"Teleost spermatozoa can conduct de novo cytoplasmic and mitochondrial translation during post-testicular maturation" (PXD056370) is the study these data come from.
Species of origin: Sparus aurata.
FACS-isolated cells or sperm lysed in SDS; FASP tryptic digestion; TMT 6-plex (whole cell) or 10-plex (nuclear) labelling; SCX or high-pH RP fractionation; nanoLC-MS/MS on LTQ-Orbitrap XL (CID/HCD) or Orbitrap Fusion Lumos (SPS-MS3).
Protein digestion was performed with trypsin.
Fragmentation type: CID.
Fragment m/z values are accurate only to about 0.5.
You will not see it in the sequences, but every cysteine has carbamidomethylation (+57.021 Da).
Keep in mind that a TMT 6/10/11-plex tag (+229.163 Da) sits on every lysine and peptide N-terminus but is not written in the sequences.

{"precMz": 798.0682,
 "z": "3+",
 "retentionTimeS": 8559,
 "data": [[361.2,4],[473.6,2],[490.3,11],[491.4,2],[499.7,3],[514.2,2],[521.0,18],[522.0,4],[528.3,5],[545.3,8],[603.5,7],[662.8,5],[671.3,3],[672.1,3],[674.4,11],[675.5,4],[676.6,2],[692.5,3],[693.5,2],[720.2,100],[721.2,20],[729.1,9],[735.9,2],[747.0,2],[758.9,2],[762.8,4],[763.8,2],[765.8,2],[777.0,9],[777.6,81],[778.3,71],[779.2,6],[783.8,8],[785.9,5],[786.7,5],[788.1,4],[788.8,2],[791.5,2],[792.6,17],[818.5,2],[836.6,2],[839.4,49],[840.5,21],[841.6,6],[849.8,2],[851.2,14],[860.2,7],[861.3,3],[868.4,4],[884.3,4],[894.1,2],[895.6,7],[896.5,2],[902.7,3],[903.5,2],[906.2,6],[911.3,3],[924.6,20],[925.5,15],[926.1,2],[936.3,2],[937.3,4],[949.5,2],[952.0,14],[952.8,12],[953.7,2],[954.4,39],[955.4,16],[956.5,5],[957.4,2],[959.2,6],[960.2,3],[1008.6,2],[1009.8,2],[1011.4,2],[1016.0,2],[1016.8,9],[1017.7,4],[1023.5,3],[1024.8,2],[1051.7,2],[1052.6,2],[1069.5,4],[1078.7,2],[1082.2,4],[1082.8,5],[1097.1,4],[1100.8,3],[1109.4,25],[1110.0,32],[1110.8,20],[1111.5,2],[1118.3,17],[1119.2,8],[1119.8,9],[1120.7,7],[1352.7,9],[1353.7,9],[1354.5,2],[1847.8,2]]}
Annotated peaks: 720.2 b10^2 | 777.6 b11^2 | 839.4 y7 | 954.4 y8 | 1110.0 b17^2 | 840.5 y7 isotope | 924.6 b13^2 | 521.0 b7^2 | 955.4 y8 isotope | 851.2 b12^2 or y14-H2O^2 | 952.0 y16^2 | 674.4 b4 | 490.3 b2 | 1352.7 y11 | 1016.8 y17^2 | 1353.7 y11 isotope | 545.3 y5 | 860.2 y14^2 | 895.6 y15^2 | 603.5 b3 | 528.3 y5-NH3 | 675.5 b4 isotope | 1069.5 y9 | 361.2 b1 | 692.5 y6 | 491.4 b2 isotope
Best hit: MELAPLRPWDDFFPGTDR
How sure: 99%
Alternatives: none
Modifications: only the fixed ones; Calculated monoisotopic mass: 2391.1884 Da; Error: -2.4 ppm; Intensity explained: 54%; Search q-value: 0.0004; Source protein: PRA1 family protein (ARL6IP5, A0A671UBX2); Protein positions: 75-92; Species: Sparus aurata; Order not shown by the fragments: P5-R7, P8-W9, P14-D17